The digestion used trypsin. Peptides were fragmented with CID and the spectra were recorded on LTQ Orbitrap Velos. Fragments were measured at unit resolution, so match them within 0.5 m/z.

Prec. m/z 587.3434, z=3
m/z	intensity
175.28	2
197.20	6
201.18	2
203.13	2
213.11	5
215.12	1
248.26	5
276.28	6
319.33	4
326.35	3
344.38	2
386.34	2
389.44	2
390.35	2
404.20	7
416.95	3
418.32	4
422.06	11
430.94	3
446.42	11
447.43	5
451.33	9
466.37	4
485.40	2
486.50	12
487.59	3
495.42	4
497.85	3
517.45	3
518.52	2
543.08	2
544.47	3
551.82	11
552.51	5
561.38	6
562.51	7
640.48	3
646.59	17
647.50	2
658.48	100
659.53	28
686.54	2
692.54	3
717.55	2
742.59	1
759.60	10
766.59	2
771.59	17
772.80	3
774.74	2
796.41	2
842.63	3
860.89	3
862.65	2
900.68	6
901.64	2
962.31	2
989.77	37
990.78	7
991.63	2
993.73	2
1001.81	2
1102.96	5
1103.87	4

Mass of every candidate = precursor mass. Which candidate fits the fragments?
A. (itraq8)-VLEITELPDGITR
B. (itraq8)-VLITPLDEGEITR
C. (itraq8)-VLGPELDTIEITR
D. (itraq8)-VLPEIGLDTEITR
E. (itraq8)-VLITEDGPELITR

A, namely (itraq8)-VLEITELPDGITR.

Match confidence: 99%
Fragment matches:
175.28 y1+
276.28 y2+
446.42 y4+
561.38 y5+
658.48 y6+
771.59 y7+
900.68 y8+
517.45 b2+
646.59 b3+
759.60 b4+
989.77 b6+
495.42 b6++
551.82 b7++
686.54 b10++
544.47 y5-NH3+
640.48 y6-H2O+
842.63 b5-H2O+
422.06 b5-H2O++
486.50 b6-H2O++
543.08 b7-H2O++
447.43 y4+ 13C
647.50 b3+ 13C
659.53 y6+ 13C
901.64 y8+ 13C
990.78 b6+ 13C